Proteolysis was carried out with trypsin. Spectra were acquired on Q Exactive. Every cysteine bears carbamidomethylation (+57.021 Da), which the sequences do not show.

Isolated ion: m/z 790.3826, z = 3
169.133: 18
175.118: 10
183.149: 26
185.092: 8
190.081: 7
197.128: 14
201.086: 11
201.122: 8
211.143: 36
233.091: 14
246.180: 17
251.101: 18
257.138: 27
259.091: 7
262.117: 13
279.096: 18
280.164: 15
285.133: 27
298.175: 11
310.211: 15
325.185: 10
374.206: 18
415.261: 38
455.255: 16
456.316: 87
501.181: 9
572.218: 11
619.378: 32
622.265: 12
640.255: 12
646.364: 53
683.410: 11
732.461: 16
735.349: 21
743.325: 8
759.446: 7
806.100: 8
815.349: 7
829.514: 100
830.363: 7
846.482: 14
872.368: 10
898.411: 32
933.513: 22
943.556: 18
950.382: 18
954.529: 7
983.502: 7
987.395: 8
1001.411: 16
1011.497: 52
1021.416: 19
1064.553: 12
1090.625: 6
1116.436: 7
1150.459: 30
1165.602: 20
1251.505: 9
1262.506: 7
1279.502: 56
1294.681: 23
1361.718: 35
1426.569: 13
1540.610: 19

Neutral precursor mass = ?
First m/z − 1.00728, then × 3: 2368.126 Da.

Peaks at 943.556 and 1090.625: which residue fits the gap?
The difference is 147.069, which corresponds to phenylalanine (F), residue mass 147.068.

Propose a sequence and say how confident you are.
YDGEAREEAEEFNPLYPLVK - 0.99

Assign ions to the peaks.
829.514  y7
456.316  y4
1279.502  b11
415.261  y7++
211.143  internal PL
619.378  y5
1150.459  b10
183.149  internal PL-CO
1540.610  b13
1021.416  b9
943.556  y8
279.096  b2
374.206  internal PLY
950.382  b8
251.101  a2
246.180  y2
732.461  y6
310.211  internal PLV
1426.569  b12
262.117  internal FN
640.255  b11++
201.086  internal EA
683.410  internal PLYPLV
325.185  internal NPL
1251.505  a11
259.091  internal EE
1090.625  y9

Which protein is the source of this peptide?
GTPase IMAP family member 4-like (LOC115595766, A0A671XD59), residues 398 to 417.